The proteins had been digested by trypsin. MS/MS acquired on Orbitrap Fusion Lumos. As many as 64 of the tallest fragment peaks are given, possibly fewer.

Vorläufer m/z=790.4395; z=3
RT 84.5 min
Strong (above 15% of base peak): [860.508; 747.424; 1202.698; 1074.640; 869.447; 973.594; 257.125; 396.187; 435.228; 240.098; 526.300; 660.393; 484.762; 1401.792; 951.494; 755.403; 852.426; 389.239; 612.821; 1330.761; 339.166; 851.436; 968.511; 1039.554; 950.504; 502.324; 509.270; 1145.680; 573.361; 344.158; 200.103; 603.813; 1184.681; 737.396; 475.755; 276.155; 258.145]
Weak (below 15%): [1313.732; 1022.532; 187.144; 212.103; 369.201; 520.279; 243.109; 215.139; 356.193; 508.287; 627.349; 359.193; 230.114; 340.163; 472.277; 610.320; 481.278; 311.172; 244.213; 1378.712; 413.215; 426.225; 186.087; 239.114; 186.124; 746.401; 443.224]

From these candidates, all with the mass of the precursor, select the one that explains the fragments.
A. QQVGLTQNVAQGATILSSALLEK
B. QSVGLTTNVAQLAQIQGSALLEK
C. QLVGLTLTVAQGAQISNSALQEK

Option A. Matched b and y ion counts: 22 for A, 5 for B and 1 for C.

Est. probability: 99%
Interpreted peaks: 276.155 is y2, 389.239 is y3, 502.324 is y4, 573.361 is y5, 660.393 is y6, 747.424 is y7, 860.508 is y8, 973.594 is y9, 1074.640 is y10, 1145.680 is y11, 1202.698 is y12, 1330.761 is y13, 1401.792 is y14, 257.125 is b2, 356.193 is b3, 413.215 is b4, 526.300 is b5, 627.349 is b6, 755.403 is b7, 869.447 is b8, 968.511 is b9, 1039.554 is b10, 258.145 is y2-18, 1184.681 is y12-18, 1313.732 is y13-17, 239.114 is b2-18, 240.098 is b2-17, 339.166 is b3-17, 396.187 is b4-17, 508.287 is b5-18, 509.270 is b5-17, 610.320 is b6-17, 737.396 is b7-18, 851.436 is b8-18, 852.426 is b8-17, 950.504 is b9-18, 951.494 is b9-17, 1022.532 is b10-17, 1378.712 is b14-18, 186.087 is internal-QG, 187.144 is internal-LT-28, 200.103 is internal-AQ, 212.103 is internal-TQ-18, 215.139 is internal-LT, 230.114 is internal-TQ, 243.109 is internal-QN, 344.158 is internal-TQN, 359.193 is internal-LSSA, 443.224 is internal-TQNV